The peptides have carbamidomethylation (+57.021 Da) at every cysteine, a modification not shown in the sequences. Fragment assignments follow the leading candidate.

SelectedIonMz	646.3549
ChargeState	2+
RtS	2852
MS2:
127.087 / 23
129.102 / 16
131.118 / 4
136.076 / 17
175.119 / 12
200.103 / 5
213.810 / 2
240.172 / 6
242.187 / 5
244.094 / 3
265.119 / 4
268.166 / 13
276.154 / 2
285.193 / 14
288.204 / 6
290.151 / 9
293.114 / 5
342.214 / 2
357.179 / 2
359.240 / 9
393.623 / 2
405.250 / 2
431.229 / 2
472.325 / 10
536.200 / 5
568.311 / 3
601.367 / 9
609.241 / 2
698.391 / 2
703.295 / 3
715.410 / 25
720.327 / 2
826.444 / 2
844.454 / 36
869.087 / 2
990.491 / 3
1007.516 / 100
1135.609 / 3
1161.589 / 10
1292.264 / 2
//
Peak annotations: 1007.52 is y8 | 844.45 is y7 | 715.41 is y6 | 136.08 is immonium Y | 129.10 is a1 | 285.19 is b2 | 268.17 is b2-17 | 175.12 is y1 | 472.33 is y4 | 601.37 is y5 | 359.24 is y3 | 288.20 is y2 | 293.11 is int. YE | 536.20 is int. YENE | 265.12 is int. YE-28 | 568.31 is y9^2 | 1135.61 is y9 | 244.09 is int. EN | 990.49 is y8-17 | 431.23 is b3-17 | 342.21 is y3-17 | 826.44 is y7-18 | 357.18 is int. NEL
Leading candidate: [+43.0058]-LKYENELALR
Conf.: near certain, 99%
Other contenders: none in contention
Theoretical neutral mass: 1290.6932 Da
Intensity explained: 78%
Backbone bonds with an ion: 9 of 9
Observed mass: 1290.695 Da

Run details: This sample is of Homo sapiens origin. The sample: clinical group: histologically normal; time: adult; material: esophagus; extract: basic reversed-phase peptide fractionation; method: basic reversed-phase fractionation, LTQ Orbitrap Elite; fraction: 04. Digestion: trypsin. The fragmentation method was HCD.